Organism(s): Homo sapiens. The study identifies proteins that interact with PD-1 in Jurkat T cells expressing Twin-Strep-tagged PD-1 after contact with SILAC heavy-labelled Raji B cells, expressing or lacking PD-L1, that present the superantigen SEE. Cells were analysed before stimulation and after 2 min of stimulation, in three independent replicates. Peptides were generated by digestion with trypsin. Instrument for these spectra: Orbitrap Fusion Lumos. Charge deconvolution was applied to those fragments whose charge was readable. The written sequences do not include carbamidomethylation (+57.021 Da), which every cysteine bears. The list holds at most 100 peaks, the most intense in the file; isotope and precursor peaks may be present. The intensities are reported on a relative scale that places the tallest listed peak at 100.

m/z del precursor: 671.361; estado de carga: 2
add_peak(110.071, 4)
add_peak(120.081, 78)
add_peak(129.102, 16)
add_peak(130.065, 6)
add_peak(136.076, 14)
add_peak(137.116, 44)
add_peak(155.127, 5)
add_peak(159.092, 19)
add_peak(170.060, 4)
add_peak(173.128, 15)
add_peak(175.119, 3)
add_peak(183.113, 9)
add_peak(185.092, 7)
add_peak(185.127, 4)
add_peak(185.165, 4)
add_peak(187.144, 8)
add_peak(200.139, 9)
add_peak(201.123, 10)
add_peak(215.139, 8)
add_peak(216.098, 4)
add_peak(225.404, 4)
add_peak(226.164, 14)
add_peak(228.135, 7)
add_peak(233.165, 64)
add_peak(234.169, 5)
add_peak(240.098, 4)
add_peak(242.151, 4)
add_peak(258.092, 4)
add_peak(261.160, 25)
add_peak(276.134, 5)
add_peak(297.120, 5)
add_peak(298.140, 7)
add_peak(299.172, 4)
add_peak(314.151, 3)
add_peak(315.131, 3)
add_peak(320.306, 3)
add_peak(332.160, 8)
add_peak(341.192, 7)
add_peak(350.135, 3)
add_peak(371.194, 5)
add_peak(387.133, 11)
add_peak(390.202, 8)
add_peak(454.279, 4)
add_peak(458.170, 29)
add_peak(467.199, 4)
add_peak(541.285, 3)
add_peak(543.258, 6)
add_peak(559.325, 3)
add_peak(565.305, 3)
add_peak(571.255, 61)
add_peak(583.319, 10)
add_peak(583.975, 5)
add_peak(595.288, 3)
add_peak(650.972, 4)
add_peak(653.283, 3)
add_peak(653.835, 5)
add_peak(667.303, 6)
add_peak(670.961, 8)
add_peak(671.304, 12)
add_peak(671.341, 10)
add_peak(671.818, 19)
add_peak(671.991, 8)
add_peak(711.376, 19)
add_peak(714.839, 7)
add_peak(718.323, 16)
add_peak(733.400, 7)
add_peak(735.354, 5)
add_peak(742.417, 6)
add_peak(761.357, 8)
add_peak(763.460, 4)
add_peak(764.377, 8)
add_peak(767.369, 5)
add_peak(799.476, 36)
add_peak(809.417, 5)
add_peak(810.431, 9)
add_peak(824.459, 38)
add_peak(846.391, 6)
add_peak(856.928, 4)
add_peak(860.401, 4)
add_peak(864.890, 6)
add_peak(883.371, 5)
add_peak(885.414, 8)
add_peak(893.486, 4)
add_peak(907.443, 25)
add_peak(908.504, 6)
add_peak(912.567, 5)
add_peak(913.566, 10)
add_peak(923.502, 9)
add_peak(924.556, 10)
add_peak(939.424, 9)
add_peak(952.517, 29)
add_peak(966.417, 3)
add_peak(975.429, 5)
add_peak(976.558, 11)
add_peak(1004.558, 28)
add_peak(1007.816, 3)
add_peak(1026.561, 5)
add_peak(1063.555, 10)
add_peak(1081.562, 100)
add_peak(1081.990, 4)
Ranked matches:
1. FLEQLQELDAK[Label:13C(6)15N(2)] [high]
Modified residues: a heavy SILAC label on K11
Elemental formula: C54[13C]6H96N12[15N]2O20
Theoretical neutral mass: 1340.7067 Da
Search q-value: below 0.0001
Source protein: Vacuolar protein sorting-associated protein 52 homolog (VPS52, Q8N1B4)
Measured neutral mass: 1340.707 Da
Ions assigned:
ion	m/z
imm(F)	120.081
y1-H2O	137.116
y1	155.127
y2	226.164
a2	233.165
a2 13C	234.169
b2	261.160
y3	341.192
int. LEQ	371.194
b3	390.202
y4	454.279
y9^2	541.285
y5-H2O	565.305
y5	583.319
y6	711.376
y7	824.459
y8	952.517
y9-H2O	1063.555
y9	1081.562